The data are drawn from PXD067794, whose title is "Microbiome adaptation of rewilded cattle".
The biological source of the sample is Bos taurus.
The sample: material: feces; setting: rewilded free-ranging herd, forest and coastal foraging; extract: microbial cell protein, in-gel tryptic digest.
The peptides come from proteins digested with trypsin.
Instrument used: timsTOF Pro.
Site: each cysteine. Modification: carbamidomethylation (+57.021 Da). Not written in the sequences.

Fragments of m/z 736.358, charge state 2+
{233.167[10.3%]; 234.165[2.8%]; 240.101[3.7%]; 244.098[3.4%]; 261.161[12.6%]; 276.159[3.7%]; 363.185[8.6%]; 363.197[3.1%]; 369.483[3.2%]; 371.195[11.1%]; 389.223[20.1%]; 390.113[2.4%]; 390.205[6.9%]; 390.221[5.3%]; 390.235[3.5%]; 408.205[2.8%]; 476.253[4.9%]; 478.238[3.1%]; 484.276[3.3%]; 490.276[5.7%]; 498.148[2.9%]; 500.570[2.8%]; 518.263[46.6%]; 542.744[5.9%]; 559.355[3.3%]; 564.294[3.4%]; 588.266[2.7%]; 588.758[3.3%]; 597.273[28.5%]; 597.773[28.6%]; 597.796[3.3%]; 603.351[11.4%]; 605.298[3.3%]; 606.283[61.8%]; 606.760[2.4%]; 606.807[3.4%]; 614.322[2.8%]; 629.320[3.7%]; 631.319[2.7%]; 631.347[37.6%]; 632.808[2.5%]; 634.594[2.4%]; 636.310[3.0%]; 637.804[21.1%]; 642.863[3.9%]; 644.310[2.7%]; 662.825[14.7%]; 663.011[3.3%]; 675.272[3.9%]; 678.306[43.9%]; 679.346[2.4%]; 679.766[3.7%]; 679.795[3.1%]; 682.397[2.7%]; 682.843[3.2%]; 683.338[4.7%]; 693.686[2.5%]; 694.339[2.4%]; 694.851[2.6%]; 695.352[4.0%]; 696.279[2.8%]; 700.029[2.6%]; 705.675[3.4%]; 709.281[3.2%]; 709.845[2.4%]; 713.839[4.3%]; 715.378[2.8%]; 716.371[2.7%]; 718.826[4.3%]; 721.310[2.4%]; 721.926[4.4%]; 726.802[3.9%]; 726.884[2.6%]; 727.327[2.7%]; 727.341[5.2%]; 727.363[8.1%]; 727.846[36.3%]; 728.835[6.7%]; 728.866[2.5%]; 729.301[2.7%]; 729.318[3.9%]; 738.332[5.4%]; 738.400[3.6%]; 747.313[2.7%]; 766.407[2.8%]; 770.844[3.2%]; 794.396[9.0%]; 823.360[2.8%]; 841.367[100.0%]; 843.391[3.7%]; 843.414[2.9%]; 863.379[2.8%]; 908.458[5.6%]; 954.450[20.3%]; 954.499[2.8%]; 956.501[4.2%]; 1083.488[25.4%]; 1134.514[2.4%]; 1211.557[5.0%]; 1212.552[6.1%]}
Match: FLQEIYNSNSQ[Deamidated]K
Match confidence: favoured, 70%
Interpreted peaks: 276.159 (y2), 363.185 (y3), 678.306 (y6), 841.367 (y7), 954.450 (y8), 1083.488 (y9), 1211.557 (y10), 606.283 (y10(2+)), 662.825 (y11(2+)), 261.161 (b2), 389.223 (b3), 518.263 (b4), 631.347 (b5), 794.396 (b6), 908.458 (b7), 823.360 (y7-18), 597.273 (y10-18(2+)), 597.773 (y10-17(2+)), 614.322 (b5-17), 233.167 (a2), 603.351 (a5), 727.341 (prec-18(2+)), 727.846 (prec-17(2+)), 371.195 (int LQE), 484.276 (int LQEI), 1212.552 (y10 isotope)